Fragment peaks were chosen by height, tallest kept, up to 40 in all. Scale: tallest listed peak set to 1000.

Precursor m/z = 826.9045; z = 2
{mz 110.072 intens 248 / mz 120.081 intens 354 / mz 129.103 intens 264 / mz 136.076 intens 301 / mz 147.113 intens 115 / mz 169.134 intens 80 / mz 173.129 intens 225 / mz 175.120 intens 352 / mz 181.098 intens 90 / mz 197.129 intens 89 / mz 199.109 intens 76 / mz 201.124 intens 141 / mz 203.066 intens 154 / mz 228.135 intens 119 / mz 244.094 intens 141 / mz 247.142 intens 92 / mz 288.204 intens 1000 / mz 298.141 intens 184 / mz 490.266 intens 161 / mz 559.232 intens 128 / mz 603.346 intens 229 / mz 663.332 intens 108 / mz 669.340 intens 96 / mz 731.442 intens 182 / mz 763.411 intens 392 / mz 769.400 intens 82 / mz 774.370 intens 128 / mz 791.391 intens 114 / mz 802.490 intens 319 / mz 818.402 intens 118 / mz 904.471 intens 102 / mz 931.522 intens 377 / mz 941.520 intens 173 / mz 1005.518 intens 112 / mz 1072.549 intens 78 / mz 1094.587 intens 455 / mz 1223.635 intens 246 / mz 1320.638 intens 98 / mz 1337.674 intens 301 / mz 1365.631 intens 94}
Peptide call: DSLNEYEAKLSDLR
Probability: 90%
Formula: C70H113N19O27 | Calculated monoisotopic mass: 1651.8053 Da | Mass error: -6.6 ppm | Share of listed intensity explained: 68% | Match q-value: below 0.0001 | Taxon: Homo sapiens | Measured neutral mass: 1651.794 Da
Ion assignments:
{mz 110.072 intens 248 n/a / mz 120.081 intens 354 n/a / mz 129.103 intens 264 n/a / mz 136.076 intens 301 immonium Y / mz 147.113 intens 115 n/a / mz 169.134 intens 80 n/a / mz 173.129 intens 225 internal SL-CO / mz 175.120 intens 352 y1 / mz 181.098 intens 90 n/a / mz 197.129 intens 89 n/a / mz 199.109 intens 76 n/a / mz 201.124 intens 141 internal SL / mz 203.066 intens 154 b2 / mz 228.135 intens 119 internal LN / mz 244.094 intens 141 internal NE / mz 247.142 intens 92 n/a / mz 288.204 intens 1000 y2 / mz 298.141 intens 184 b3-H2O / mz 490.266 intens 161 y4 / mz 559.232 intens 128 b5 / mz 603.346 intens 229 y5 / mz 663.332 intens 108 n/a / mz 669.340 intens 96 y11++ / mz 731.442 intens 182 y6 / mz 763.411 intens 392 n/a / mz 769.400 intens 82 y13++ / mz 774.370 intens 128 n/a / mz 791.391 intens 114 n/a / mz 802.490 intens 319 y7 / mz 818.402 intens 118 parent-NH3++ / mz 904.471 intens 102 n/a / mz 931.522 intens 377 y8 / mz 941.520 intens 173 n/a / mz 1005.518 intens 112 n/a / mz 1072.549 intens 78 n/a / mz 1094.587 intens 455 y9 / mz 1223.635 intens 246 y10 / mz 1320.638 intens 98 y11-NH3 / mz 1337.674 intens 301 y11 / mz 1365.631 intens 94 b12}

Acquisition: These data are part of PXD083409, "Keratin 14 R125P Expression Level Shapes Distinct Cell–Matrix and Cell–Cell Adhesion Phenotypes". Organism(s): Homo sapiens. Experimental condition: material: integrin adhesion complexes from keratinocytes; time: 72 h culture; extract: DTBP-crosslinked integrin adhesion complex isolation, in-gel trypsin digestion. Proteins were subjected to digestion with trypsin. The experiment used Q Exactive HF as its mass spectrometer.